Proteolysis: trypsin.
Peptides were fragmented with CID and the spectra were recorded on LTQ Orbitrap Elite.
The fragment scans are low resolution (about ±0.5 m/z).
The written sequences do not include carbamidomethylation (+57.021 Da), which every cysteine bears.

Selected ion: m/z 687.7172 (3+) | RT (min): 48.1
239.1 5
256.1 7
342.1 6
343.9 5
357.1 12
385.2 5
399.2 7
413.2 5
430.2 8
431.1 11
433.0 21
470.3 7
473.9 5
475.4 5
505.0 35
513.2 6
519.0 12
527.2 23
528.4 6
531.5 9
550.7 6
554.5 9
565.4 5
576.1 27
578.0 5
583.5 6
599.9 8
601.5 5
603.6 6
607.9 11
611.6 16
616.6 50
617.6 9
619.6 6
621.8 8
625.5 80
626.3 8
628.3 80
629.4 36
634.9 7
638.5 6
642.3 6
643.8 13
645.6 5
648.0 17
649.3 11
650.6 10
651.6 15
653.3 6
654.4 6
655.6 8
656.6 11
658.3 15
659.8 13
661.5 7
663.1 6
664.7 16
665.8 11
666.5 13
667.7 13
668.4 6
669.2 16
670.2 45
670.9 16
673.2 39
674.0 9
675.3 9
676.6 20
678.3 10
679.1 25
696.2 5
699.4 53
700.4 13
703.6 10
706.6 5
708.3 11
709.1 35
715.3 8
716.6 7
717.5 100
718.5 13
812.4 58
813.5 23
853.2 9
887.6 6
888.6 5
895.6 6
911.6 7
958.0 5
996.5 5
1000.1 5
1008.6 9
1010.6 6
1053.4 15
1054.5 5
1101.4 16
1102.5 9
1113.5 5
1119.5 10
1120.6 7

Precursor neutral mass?
The value is 2060.130 Da, the product of (m/z − 1.00728) and 3.

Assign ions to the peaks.
y5+ at 531.5 | y6+ at 628.3 | y7+ at 699.4 | y8+ at 812.4 | y9+ at 911.6 | y10+ at 1008.6 | y10++ at 505.0 | y16++ at 853.2 | b3+ at 357.1 | b5+ at 583.5 | b9+ at 1053.4 | b9++ at 527.2 | b10++ at 576.1 | b11++ at 625.5 | b13++ at 717.5 | b18++ at 958.0 | b5-H2O+ at 565.4 | b6-H2O+ at 678.3 | b11-H2O++ at 616.6 | y6+ isotope at 629.4 | y7+ isotope at 700.4 | y8+ isotope at 813.5 | b9+ isotope at 1054.5

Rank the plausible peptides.
SLRPEIENNPVLAPPSLSK (prob. 99%)

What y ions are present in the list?
y5, y6, y7, y8, y9, y10 and y16.